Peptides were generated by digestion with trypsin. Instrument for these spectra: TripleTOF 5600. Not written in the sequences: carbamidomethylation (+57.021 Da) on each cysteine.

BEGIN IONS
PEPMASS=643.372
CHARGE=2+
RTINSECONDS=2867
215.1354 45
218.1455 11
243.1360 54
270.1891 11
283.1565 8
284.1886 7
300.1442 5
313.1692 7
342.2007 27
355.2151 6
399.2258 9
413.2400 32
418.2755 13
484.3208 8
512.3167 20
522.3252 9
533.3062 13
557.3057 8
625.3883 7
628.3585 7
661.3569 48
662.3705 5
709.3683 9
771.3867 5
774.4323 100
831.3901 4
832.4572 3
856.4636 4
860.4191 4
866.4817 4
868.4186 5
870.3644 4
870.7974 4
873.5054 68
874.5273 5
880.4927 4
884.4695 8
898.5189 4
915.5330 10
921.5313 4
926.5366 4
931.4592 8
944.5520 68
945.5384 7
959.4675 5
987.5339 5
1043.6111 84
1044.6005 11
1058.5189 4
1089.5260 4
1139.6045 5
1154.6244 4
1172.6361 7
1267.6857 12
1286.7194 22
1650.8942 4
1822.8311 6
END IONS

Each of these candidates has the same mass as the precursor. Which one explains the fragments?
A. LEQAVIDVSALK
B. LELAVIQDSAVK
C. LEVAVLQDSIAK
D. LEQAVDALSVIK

C = LEVAVLQDSIAK.

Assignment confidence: confident, 99%
Fragment assignments:
| m/z | ion |
|---|---|
| 215.1354 | a2 |
| 243.1360 | b2 |
| 342.2007 | b3 |
| 399.2258 | internal EVAV |
| 413.2400 | b4 |
| 512.3167 | b5 |
| 625.3883 | b6 |
| 661.3569 | y6 |
| 774.4323 | y7 |
| 856.4636 | y8-NH3 |
| 873.5054 | y8 |
| 926.5366 | y9-H2O |
| 944.5520 | y9 |
| 1043.6111 | y10 |
| 1154.6244 | y11-H2O |
| 1172.6361 | y11 |